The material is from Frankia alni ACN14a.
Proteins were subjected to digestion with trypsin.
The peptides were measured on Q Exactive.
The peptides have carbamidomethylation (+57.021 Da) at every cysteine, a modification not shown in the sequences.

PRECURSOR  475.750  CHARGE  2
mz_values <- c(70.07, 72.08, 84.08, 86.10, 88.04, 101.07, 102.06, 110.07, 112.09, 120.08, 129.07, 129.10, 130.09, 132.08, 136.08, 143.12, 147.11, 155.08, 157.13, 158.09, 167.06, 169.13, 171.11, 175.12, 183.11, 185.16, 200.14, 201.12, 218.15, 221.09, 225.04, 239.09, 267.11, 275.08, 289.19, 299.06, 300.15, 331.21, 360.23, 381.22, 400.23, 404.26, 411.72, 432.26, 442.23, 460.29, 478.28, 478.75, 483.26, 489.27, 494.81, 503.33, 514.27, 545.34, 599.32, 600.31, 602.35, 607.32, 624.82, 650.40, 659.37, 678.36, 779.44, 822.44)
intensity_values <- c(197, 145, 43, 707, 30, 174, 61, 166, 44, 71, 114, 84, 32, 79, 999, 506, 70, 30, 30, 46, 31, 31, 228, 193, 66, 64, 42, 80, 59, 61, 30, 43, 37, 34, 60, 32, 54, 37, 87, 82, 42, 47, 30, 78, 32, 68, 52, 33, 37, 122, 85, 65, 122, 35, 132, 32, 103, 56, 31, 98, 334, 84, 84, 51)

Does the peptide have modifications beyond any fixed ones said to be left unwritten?
None to report.

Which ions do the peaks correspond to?
147.11 is y1 +K, 218.15 is y2 +A, 289.19 is y3 +A, 360.23 is y4 +A, 489.27 is y5 +E, 602.35 is y6 +I, 659.37 is y7 +G, 822.44 is y8 +Y, 411.72 is y8++, 129.07 is b2 +GA, 129.10 is y1-H2O, 130.09 is y1-NH3, 200.14 is y2-H2O, 201.12 is y2-NH3, 101.07 is a2, 143.12 is internal GI-CO, 171.11 is internal GI, 221.09 is internal YG, 300.15 is internal GIE, 84.08 is immonium K-NH3, 86.10 is immonium L/I, 102.06 is immonium E, 136.08 is immonium Y

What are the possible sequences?
1) GAYGIEAAAK, probability 99%
Probable co-eluting peptide: NCAEFGVR (2+), giving 175.12 is y1, 275.08 is b2, 331.21 is y3, 478.28 is y4, 607.32 is y5, 678.36 is y6